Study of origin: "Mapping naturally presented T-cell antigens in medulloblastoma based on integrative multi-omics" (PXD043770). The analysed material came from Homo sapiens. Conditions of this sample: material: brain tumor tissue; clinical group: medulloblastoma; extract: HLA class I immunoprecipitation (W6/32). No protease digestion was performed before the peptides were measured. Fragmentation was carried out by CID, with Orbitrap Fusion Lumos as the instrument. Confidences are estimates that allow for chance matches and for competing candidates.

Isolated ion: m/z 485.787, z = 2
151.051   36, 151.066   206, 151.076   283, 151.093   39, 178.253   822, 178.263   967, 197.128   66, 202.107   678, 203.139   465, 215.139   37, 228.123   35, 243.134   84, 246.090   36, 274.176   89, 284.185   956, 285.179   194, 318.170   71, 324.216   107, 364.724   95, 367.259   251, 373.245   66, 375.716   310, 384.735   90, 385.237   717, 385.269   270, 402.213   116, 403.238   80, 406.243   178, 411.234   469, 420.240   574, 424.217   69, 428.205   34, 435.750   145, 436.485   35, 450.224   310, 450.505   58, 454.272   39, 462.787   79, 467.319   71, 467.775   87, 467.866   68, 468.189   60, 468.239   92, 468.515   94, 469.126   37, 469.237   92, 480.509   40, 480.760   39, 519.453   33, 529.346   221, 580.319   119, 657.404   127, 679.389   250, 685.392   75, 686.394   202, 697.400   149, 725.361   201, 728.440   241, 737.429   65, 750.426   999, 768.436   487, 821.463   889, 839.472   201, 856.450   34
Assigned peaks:
y2	203.139
a2	215.139
b2	243.134
y3	274.176
y7++	364.724
y4	373.245
b7-H2O++	375.716
b8-H2O++	411.234
b8++	420.240
b4-H2O	424.217
y5	529.346
b5-H2O	580.319
y6	657.404
b6-H2O	679.389
b6	697.400
y7	728.440
b7-H2O	750.426
b7	768.436
b8-H2O	821.463
b8	839.472
Possible sequences:
1. ELAQRVAAL 99%
Elemental formula: C42H75N13O13
Cleavages seen: 7 of 8
Taxon: Homo sapiens